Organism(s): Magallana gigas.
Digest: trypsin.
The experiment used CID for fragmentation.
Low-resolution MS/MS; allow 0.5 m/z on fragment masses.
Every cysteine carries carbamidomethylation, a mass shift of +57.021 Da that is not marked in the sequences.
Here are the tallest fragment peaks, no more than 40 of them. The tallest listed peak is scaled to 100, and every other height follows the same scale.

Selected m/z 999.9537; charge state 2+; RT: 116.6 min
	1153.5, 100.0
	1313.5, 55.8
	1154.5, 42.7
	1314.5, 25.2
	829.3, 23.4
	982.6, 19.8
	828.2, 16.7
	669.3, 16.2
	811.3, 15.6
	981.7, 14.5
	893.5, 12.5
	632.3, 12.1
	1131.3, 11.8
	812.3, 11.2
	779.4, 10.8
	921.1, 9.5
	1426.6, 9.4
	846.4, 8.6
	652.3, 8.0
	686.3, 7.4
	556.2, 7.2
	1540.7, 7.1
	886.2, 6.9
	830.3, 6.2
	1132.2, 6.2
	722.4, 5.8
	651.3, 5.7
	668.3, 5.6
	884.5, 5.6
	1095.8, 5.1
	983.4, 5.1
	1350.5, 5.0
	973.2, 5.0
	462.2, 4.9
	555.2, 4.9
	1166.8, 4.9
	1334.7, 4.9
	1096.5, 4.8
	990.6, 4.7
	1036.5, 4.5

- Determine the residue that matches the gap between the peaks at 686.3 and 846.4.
  The gap is 160.1, which matches cysteine (C) with carbamidomethylation, residue mass 160.0.

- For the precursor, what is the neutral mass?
  It is 1997.893 Da, since (m/z − 1.00728) × 2 gives that value.

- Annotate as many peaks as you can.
  462.2 is y4, 555.2 is b5-H2O, 556.2 is b5-NH3, 632.3 is y6, 668.3 is b6-H2O, 669.3 is b6-NH3, 686.3 is b6, 779.4 is y7, 828.2 is b7-H2O, 829.3 is b7-NH3, 830.3 is b7-NH3 iso1, 846.4 is b7, 893.5 is y8, 921.1 is y15^2, 1153.5 is y10, 1154.5 is y10 iso1, 1313.5 is y11, 1314.5 is y11 iso1, 1350.5 is b11-NH3, 1426.6 is y12, 1540.7 is y13

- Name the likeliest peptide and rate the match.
  GTWNNLCPYNFGIDEAK
Reliability: 99%

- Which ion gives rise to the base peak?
  Assignment for m/z 1153.5: y10, i.e. the last 10 residues (PYNFGIDEAK), charge 1+.

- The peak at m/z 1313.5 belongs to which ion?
  The peak at m/z 1313.5 is assigned to y11, which represents the last 11 residues (CPYNFGIDEAK), charge 1+.

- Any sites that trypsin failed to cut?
  No missed cleavages.